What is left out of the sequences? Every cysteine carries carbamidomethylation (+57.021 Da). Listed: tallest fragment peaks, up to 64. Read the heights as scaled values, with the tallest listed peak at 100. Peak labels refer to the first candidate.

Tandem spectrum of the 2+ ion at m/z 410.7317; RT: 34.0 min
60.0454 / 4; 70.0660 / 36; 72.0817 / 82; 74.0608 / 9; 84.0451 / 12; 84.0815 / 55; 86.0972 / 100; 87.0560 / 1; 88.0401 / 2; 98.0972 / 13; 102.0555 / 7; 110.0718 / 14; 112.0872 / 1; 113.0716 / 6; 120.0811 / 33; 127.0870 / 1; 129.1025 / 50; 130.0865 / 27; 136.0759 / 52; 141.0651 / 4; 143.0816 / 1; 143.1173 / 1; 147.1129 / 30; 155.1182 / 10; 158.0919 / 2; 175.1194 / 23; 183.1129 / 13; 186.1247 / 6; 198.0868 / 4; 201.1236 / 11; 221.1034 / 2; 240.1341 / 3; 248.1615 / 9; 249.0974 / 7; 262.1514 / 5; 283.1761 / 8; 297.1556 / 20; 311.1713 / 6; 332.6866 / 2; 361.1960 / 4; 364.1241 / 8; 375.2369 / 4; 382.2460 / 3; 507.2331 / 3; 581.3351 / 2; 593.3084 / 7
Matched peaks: 72.0817: imm V; 74.0608: imm T; 84.0815: imm K-NH3; 86.0972: imm L/I; 98.0972: a1; 129.1025: y1-H2O; 130.0865: y1-NH3; 136.0759: imm Y; 147.1129: y1; 155.1182: a2; 183.1129: b2; 240.1341: b3; 248.1615: y2; 297.1556: b4; 581.3351: y5
Best candidate: [+26.0157]-VGGGIYTK 90%
Theoretical neutral mass: 819.4491 Da | Mass error: -0.3 ppm | Bonds covered: 5 of 7 | Order not shown by the fragments: V1-G2, I5-Y6

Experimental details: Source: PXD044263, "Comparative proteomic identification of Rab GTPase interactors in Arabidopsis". Biological source: Arabidopsis thaliana. Sample conditions: strain: Col-0; material: roots; treatment: naphthyl acetic acid; dose: 5 µM; time: 3 days after treatment (17 days growth); medium: 0.3x Murashige and Skoog, 1% sucrose, liquid; extract: anti-GFP co-immunoprecipitation of crosslinked microsomes. Proteolytic enzyme: trypsin. Spectrometer: Q Exactive.